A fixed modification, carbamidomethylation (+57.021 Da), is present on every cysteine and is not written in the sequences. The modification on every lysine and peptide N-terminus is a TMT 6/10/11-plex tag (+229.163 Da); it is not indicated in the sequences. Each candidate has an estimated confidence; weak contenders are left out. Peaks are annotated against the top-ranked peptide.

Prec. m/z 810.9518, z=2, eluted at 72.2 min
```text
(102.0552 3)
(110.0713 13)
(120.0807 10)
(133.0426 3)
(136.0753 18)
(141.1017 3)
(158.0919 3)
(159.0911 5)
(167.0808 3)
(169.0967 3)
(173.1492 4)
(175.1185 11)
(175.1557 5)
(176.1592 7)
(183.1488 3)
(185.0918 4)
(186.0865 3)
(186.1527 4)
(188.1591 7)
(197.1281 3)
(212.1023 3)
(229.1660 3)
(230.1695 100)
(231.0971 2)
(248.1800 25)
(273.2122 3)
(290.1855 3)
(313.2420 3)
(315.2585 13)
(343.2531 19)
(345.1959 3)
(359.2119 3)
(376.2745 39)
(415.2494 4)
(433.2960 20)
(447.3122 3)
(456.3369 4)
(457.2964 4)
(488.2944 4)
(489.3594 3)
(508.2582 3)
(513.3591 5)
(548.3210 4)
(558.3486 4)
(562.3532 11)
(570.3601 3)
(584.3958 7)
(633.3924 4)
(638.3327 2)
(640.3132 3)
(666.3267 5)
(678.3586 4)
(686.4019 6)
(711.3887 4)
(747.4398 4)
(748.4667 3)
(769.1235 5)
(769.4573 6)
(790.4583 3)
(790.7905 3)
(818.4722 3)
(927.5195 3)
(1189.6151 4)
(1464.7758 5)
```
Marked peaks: 376.2745: y1 +K | 433.2960: y2 +G | 548.3210: y3 +D | 711.3887: y4 +Y | 343.2531: b1 +L | 456.3369: b2 +L | 513.3591: b3 +G | 584.3958: b4 +A | 315.2585: a1 | 136.0753: imm. Y | 230.1695: intact tag
Peptide call: LLGAYYYDGK, firm
Mass error: -4.6 ppm; Matched intensity: 49%; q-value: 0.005; Organism: Mus musculus; Order taken from the database: none

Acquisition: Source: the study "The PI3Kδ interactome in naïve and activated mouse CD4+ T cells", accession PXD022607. The specimen is from Mus musculus. Conditions of this sample: material: CD4+ T cell blasts; extract: streptavidin affinity purification; mixed: p110δ-AviTag vs control pull-down, unstimulated vs TCR-stimulated. Digestion: trypsin. These are HCD spectra acquired on Q Exactive Plus.